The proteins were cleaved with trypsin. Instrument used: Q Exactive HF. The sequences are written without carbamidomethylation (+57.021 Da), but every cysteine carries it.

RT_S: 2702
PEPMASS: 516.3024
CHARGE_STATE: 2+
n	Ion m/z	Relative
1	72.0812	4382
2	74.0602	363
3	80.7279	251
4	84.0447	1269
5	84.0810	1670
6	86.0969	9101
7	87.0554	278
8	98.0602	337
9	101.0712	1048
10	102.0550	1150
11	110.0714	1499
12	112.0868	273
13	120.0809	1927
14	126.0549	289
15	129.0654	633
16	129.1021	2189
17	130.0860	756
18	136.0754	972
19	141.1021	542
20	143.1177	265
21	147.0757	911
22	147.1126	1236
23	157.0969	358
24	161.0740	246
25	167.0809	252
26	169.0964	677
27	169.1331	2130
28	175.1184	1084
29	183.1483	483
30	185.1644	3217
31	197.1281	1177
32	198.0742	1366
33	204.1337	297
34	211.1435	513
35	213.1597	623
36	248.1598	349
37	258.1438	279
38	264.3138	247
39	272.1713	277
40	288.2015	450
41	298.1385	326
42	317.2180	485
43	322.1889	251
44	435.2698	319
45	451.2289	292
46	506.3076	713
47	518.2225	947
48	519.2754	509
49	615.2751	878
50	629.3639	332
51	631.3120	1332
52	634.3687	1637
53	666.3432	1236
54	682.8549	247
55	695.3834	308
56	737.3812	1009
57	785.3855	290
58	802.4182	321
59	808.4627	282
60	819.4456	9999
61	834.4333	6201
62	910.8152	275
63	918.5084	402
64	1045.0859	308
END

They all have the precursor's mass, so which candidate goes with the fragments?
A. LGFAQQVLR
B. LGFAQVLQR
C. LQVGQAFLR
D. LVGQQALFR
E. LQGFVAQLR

Choice D, LVGQQALFR. Looking at matched b and y ions, we get 3 for A, 2 for B, 6 for C, 8 for D and 3 for E.

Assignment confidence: near certain
Assignments: immonium V (72.08); immonium Q-NH3 (84.04); immonium L/I (86.10); immonium Q (101.07); immonium R-NH3 (112.09); immonium F (120.08); int VG-CO (129.10); int VG (157.10); y1 (175.12); a2 (185.16); b2 (213.16); y2 (322.19); y3 (435.27); y4 (506.31); y5 (634.37); y7-NH3 (802.42); y7 (819.45); y8 (918.51)
Likely interfering peptide: VPPAFSDLGK (2+), giving y1 (147.11); b2 (197.13); y2 (204.13); y3 (317.22); y5 (519.28); y6 (666.34); y7 (737.38); y8 (834.43)